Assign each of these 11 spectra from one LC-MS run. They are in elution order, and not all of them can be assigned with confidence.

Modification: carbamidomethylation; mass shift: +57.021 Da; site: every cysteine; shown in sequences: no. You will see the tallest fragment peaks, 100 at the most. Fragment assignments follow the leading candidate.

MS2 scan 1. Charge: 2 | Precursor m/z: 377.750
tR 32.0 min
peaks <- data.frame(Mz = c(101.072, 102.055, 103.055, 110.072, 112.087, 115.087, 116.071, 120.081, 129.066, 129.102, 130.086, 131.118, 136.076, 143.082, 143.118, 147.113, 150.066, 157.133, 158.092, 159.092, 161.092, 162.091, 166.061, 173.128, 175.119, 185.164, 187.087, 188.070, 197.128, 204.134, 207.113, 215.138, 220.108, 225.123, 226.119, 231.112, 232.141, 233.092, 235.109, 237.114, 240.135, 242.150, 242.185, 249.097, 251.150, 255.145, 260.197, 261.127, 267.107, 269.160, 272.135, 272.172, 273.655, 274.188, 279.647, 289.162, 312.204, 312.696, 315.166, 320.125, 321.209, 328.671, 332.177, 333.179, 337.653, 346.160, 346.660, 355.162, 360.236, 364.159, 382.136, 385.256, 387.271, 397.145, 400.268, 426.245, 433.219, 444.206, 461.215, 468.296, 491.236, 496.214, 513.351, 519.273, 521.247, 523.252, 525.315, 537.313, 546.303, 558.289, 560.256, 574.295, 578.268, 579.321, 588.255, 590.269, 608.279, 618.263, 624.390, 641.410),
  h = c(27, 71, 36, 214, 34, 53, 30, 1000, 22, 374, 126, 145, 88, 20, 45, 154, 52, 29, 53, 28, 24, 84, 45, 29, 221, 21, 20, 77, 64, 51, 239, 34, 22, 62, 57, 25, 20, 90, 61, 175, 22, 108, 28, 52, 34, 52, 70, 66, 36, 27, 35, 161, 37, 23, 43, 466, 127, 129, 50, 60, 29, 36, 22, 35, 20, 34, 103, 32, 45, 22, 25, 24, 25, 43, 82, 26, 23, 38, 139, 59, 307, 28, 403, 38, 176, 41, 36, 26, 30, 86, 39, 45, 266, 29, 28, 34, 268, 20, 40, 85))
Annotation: -
Best match: not identified
Precursor neutral mass: 753.485 Da

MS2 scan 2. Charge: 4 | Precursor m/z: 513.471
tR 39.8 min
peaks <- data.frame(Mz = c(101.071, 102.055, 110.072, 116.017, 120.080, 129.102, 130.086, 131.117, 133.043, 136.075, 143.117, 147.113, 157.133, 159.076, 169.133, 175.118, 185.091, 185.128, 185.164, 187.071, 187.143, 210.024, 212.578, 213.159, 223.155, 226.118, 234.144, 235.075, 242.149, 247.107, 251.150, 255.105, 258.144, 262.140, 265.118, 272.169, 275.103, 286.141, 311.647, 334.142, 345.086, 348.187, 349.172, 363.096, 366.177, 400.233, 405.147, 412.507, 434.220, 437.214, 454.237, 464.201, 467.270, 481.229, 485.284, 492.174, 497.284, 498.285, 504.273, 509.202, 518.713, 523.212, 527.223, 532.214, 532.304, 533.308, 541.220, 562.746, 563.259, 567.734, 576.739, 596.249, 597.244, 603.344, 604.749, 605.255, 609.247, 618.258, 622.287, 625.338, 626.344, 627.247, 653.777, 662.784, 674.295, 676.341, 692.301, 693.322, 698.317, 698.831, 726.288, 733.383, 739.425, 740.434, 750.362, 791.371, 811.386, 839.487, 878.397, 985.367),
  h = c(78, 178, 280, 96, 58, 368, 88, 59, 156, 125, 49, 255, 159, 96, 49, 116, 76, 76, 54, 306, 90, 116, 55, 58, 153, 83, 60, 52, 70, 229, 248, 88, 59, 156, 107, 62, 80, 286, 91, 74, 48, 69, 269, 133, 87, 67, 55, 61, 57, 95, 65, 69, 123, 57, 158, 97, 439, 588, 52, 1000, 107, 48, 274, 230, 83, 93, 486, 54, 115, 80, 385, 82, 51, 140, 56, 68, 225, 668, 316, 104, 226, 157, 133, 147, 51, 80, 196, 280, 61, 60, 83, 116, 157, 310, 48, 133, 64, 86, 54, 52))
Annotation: -
Best match: no confident match
Precursor neutral mass: 2049.855 Da

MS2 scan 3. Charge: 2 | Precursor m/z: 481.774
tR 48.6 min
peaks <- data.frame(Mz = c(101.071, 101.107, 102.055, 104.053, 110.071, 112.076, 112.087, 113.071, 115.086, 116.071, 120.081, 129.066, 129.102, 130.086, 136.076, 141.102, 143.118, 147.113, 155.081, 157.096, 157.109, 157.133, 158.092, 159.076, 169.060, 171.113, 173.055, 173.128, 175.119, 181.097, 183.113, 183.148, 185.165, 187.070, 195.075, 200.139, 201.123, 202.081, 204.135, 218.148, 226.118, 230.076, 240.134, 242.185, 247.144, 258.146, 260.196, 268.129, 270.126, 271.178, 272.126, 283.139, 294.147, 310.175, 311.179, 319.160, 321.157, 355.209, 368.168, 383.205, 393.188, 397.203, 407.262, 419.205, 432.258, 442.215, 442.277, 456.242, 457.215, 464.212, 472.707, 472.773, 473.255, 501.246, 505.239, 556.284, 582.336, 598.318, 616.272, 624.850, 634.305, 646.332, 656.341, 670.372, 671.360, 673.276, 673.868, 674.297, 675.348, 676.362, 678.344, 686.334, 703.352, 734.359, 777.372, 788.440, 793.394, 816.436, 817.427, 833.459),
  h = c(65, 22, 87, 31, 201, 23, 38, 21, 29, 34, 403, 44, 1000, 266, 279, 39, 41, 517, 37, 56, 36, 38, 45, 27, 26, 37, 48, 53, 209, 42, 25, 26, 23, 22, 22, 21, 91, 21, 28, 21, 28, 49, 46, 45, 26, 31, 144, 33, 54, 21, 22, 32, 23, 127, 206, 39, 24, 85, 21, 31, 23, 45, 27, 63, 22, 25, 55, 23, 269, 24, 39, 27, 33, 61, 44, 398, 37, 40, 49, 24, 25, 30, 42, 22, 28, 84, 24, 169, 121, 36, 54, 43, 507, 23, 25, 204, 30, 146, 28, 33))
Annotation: 147.113 is y1+, 260.196 is y2+, 407.262 is y3+, 457.215 is b4+, 556.284 is b5+, 703.352 is b6+, 816.436 is b7+, 129.102 is y1-H2O+, 130.086 is y1-NH3+, 242.185 is y2-H2O+, 788.440 is a7+, 472.773 is p-H2O++, 473.255 is p-NH3++, 101.107 is imm. K, 112.087 is imm. R-NH3, 120.081 is imm. F
Best match: RNADVFLK
Posterior probability: 70%
Precursor neutral mass: 961.533 Da

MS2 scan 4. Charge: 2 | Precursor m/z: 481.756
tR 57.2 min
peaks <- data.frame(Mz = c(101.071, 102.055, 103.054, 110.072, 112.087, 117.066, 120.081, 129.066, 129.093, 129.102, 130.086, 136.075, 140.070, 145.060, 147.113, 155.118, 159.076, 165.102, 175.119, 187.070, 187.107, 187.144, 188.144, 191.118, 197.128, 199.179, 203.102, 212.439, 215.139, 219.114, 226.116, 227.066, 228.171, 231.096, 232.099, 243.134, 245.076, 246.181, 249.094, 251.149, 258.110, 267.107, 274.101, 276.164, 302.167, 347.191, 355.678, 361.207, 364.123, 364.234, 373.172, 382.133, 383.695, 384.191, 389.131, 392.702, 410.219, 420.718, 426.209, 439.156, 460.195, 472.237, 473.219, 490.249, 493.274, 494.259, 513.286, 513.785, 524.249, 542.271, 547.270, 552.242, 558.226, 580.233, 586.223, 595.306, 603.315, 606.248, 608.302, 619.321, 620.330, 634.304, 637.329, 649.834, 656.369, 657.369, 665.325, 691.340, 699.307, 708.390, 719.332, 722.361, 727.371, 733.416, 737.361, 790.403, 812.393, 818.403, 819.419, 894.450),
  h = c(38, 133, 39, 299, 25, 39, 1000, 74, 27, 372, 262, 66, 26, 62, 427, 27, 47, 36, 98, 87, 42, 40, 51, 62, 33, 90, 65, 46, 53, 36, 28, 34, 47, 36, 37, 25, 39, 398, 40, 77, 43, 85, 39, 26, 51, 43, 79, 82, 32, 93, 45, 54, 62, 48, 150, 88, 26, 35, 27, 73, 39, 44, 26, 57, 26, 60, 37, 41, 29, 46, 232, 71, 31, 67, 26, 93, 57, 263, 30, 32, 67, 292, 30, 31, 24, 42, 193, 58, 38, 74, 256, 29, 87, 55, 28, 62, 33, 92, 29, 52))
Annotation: -
Best match: unknown
Precursor neutral mass: 961.497 Da

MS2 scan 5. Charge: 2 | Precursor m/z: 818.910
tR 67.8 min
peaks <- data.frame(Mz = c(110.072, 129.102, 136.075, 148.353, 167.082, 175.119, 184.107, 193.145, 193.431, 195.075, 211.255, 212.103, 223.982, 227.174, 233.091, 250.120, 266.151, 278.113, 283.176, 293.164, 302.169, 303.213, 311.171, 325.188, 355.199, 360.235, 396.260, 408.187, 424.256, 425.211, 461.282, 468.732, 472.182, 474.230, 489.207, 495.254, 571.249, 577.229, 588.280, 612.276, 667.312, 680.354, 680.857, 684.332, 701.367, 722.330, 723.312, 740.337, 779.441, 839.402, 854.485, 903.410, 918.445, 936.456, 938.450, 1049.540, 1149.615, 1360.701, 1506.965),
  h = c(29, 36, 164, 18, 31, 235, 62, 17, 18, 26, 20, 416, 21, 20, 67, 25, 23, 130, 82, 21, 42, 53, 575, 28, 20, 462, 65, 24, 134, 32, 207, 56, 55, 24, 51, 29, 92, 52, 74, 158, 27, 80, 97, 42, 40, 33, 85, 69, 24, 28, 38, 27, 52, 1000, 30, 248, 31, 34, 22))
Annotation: -
Best match: not identified
Precursor neutral mass: 1635.805 Da

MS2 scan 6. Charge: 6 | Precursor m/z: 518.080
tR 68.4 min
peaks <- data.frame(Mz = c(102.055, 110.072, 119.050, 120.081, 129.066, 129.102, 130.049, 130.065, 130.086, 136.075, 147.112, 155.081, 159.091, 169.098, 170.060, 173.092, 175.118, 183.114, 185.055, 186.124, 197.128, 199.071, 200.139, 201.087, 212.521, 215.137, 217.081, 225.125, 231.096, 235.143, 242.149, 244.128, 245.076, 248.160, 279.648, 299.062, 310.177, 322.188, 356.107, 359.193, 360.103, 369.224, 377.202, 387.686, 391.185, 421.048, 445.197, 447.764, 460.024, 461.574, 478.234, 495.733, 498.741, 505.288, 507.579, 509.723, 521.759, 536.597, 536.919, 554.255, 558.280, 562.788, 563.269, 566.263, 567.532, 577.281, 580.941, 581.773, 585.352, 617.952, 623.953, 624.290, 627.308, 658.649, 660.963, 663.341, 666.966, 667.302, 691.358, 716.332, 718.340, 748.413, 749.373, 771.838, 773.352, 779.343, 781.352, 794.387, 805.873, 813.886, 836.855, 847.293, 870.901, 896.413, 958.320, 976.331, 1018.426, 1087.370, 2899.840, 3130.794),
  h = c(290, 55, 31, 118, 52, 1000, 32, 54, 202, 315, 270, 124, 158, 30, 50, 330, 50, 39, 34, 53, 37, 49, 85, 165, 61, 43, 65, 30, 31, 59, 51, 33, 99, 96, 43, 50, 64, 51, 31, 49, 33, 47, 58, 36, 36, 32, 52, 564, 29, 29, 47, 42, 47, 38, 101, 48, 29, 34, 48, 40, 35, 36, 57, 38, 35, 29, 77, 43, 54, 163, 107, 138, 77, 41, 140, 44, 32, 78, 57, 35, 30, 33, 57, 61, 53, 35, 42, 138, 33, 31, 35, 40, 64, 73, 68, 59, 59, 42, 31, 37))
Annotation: -
Best match: unassigned
Precursor neutral mass: 3102.436 Da

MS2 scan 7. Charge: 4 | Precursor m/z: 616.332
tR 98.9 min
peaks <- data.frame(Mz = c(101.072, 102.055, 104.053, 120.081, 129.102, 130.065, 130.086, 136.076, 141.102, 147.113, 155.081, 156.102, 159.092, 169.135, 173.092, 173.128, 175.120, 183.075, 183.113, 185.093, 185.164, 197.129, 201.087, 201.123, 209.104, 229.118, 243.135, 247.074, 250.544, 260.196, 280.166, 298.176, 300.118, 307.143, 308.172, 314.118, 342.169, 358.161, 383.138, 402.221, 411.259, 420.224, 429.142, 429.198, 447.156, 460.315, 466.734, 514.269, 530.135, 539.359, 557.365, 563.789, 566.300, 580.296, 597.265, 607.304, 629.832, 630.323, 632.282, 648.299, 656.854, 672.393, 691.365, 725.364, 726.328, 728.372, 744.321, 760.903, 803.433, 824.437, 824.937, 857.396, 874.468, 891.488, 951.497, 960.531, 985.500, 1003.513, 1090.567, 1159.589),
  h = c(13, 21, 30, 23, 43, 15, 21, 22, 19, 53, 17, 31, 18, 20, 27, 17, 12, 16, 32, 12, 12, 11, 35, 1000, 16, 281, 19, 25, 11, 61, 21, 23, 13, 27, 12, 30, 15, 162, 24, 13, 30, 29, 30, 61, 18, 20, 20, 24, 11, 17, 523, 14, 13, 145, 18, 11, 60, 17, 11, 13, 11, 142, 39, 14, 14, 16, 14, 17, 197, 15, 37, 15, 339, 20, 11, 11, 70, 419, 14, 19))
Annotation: -
Best match: unassigned
Precursor neutral mass: 2461.299 Da
Part of the spectrum fits: DIEAMDPSILK, 2+, precursor 616.32. Ions: 147.113 is y1+, 229.118 is b2+, 260.196 is y2+, 358.161 is b3+, 429.198 is b4+, 460.315 is y4+, 557.365 is y5+, 672.393 is y6+, 803.433 is y7+, 874.468 is y8+, 1003.513 is y9+

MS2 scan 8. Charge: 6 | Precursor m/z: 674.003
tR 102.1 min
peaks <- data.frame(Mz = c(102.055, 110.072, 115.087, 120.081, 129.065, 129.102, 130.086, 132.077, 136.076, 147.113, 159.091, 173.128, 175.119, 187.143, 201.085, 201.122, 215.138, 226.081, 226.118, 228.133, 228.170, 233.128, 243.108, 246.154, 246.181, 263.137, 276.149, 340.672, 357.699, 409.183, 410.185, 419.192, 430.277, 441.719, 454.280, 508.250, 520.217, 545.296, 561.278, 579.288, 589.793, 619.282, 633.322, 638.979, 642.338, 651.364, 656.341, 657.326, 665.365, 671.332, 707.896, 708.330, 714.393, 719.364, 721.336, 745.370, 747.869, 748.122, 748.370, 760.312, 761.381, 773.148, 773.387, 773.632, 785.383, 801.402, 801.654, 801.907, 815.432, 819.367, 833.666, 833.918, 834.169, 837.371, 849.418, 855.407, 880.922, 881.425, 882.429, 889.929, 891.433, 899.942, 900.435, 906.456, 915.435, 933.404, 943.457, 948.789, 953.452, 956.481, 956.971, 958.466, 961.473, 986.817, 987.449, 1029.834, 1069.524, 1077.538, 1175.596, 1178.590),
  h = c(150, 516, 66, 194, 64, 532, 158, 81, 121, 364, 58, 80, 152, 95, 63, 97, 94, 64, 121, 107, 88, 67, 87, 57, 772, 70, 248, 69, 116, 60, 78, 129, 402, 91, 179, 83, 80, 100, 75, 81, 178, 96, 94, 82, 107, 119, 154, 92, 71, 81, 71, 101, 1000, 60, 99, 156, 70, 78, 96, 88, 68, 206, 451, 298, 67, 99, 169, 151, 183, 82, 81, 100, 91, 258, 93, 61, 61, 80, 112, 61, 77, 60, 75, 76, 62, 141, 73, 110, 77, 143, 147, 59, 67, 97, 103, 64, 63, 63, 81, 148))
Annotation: -
Best match: not identified
Precursor neutral mass: 4037.974 Da

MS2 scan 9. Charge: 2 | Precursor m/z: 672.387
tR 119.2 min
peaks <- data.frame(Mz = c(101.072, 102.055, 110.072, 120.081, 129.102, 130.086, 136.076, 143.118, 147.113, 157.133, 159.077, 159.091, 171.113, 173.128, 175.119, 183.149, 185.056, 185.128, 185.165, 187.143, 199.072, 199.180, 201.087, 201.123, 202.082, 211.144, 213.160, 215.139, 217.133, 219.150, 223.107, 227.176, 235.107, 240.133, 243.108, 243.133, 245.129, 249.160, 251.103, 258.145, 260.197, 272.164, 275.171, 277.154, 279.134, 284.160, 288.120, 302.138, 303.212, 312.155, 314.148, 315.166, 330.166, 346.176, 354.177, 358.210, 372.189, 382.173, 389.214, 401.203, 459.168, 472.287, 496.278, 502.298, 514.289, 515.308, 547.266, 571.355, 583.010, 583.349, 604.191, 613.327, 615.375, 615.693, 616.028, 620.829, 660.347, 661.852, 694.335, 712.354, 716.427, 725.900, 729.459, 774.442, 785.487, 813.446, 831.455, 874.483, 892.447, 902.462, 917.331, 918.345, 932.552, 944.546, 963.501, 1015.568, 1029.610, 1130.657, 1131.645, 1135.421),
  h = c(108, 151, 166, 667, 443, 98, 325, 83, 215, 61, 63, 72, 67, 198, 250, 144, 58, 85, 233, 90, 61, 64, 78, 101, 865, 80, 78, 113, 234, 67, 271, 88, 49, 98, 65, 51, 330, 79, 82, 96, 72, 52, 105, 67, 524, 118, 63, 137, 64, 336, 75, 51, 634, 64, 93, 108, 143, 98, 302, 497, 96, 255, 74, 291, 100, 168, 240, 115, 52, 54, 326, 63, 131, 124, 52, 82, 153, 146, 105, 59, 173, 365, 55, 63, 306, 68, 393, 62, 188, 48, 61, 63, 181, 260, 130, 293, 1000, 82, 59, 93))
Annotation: -
Best match: no confident match
Precursor neutral mass: 1342.759 Da

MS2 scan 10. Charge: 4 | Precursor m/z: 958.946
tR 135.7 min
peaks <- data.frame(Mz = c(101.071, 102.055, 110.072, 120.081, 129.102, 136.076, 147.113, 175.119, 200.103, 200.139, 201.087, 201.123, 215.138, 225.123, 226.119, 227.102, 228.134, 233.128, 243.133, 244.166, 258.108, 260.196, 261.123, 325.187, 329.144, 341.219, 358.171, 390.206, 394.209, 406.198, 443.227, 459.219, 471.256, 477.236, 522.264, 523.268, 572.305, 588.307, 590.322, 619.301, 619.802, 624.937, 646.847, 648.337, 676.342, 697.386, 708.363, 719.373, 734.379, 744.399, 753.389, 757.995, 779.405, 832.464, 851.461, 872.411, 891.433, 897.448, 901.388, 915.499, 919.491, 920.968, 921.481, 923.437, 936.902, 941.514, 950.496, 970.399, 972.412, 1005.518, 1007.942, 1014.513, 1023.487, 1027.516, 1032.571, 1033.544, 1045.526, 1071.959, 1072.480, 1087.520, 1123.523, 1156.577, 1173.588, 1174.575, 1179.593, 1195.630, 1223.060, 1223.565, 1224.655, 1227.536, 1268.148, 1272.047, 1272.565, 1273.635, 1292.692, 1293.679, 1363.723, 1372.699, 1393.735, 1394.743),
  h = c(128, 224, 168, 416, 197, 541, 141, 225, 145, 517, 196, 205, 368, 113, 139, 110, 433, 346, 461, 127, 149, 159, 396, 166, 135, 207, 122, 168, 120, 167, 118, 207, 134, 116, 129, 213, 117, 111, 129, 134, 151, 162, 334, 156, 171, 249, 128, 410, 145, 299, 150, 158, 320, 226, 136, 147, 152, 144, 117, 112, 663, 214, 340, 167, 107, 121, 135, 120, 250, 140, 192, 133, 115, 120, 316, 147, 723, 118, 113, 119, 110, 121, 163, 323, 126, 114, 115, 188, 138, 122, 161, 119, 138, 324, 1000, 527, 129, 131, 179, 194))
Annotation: -
Best match: not identified
Precursor neutral mass: 3831.755 Da

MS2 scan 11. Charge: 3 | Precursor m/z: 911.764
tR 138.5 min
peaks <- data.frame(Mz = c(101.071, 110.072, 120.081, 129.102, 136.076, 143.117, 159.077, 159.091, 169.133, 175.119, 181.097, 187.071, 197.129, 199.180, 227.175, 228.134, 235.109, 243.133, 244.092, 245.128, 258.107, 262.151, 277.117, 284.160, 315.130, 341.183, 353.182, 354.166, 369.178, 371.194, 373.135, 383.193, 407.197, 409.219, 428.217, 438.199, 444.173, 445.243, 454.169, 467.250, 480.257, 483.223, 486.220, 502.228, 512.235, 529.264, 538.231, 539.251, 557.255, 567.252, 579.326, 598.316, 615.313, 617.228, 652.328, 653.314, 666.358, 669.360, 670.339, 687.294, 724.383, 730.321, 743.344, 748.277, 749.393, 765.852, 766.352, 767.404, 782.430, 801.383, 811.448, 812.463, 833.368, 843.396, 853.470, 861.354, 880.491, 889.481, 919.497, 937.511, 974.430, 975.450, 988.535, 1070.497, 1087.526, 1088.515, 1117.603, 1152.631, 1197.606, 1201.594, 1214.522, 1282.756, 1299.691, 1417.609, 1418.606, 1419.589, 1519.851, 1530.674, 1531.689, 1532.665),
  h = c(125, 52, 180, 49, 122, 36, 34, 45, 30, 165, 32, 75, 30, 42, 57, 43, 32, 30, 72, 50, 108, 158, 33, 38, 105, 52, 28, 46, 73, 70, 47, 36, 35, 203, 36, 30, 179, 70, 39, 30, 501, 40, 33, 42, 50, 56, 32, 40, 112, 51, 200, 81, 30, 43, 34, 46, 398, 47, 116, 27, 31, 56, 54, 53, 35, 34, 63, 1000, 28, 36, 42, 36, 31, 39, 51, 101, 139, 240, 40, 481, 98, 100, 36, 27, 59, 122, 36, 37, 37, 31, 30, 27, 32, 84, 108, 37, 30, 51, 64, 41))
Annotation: -
Best match: not identified
Precursor neutral mass: 2732.270 Da

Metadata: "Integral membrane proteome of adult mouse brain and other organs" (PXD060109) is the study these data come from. The sample comes from Mus musculus. Sample conditions: genotype: wild type; material: forebrain; extract: integral membrane fraction (carbonate-extracted); time: adult. Enzyme used for proteolysis: trypsin.